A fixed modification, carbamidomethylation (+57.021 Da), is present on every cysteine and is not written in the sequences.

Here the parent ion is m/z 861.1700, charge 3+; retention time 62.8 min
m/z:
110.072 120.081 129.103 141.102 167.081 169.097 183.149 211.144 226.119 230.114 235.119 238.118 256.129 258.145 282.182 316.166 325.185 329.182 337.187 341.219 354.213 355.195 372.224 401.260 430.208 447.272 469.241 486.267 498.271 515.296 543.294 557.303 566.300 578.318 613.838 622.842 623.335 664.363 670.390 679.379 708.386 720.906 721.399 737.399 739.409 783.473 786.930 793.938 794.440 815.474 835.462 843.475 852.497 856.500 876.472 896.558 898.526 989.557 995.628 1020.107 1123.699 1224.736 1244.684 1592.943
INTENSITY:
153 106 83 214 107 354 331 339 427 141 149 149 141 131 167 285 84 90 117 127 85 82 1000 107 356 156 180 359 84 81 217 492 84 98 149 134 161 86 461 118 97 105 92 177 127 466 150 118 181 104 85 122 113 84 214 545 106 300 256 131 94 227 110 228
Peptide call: LPAFNPIVHPSAITQVLLLANPQK
Estimated confidence: 0.99
Modified residues: none
Chemical formula: C121H197N31O31
Bonds covered: 14 of 23
Protein match: ADP-ribosylation factor-binding protein GGA1 (GGA1, Q9UJY5)
Location: 580-603
Residues whose order the peaks leave open: L1-P2, F4-N5, P6-V8, P10-A12, T14-Q15, P22-K24
What each peak is: 372.22: y3; 486.27: y4; 557.30: y5; 670.39: y6; 783.47: y7; 896.56: y8; 995.63: y9; 1224.74: y11; 1592.94: y15; 1020.11: y19^2+; 211.14: b2; 282.18: b3; 543.29: b5; 852.50: b8; 989.56: b9; 1244.68: b12; 622.84: b12^2+; 679.38: b13^2+; 793.94: b15^2+; 843.48: b16^2+; 129.10: y1-H2O; 258.15: y2-NH3; 354.21: y3-H2O; 355.20: y3-NH3; 469.24: y4-NH3; 856.50: y16-H2O^2+; 578.32: b11-H2O^2+; 613.84: b12-H2O^2+; 720.91: b14-H2O^2+; 721.40: b14-NH3^2+; 183.15: a2; 515.30: a5; 141.10: internal-PA-CO; 169.10: internal-PA; 226.12: internal-PQ; 230.11: internal-TQ; 235.12: internal-HP; 238.12: internal-PSA-H2O; 256.13: internal-PSA; 316.17: internal-PAF; 325.19: internal-NPI; 329.18: internal-TQV; 341.22: internal-QVL; 430.21: internal-PAFN; 447.27: internal-PIVH; 110.07: Imm-H; 120.08: Imm-F; 794.44: b15^2+ M+1

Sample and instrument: Organism of origin: Homo sapiens. The spectra were recorded with HCD fragmentation.